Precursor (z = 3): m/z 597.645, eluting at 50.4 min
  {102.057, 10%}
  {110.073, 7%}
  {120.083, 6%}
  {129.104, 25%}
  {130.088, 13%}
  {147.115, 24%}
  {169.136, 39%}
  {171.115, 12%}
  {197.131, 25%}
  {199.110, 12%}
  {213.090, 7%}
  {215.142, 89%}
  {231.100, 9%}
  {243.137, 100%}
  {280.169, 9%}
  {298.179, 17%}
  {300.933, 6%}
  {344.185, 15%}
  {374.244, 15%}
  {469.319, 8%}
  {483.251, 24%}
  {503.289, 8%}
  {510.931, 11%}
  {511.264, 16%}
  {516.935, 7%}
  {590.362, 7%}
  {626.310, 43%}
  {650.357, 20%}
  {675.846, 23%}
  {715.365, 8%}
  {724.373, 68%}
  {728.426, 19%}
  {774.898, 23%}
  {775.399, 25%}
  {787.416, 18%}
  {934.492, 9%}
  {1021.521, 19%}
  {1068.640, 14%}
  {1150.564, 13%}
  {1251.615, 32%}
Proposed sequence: LETPVTESFHFEGGIK
ID confidence: 0.99
Theoretical neutral mass: 1789.8887 Da | Share of listed intensity explained: 92% | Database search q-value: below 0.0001 | From protein: DNA gyrase subunit B (gyrB, A0AB35FYF1) | Species: Leuconostoc gelidum
Peaks accounted for: 102.06 = imm E, 110.07 = imm H, 120.08 = imm F, 129.10 = y1-H2O, 130.09 = y1-NH3, 147.12 = y1, 169.14 = int PV-CO, 171.12 = int GI, 197.13 = int PV, 199.11 = int TP, 213.09 = int ET-H2O, 215.14 = a2, 231.10 = int ET, 243.14 = b2, 280.17 = int TPV-H2O, 298.18 = int TPV, 344.19 = b3, 374.24 = y4, 483.25 = y13(3+), 503.29 = y5, 511.26 = y9(2+), 516.94 = y14(3+), 626.31 = y11(2+), 650.36 = y6, 675.85 = y12(2+), 715.37 = y13-H2O(2+), 724.37 = y13(2+), 774.90 = y14(2+), 775.40 = y14(2+) 13C, 787.42 = y7, 934.49 = y8, 1021.52 = y9, 1150.56 = y10, 1251.62 = y11

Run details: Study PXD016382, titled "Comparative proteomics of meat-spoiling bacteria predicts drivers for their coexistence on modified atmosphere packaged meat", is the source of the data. Sample conditions: material: bacterial cells; medium: meat simulation medium; time: exponential growth phase. The proteins had been digested by trypsin. Spectra were acquired by HCD fragmentation; the instrument was Q Exactive HF-X.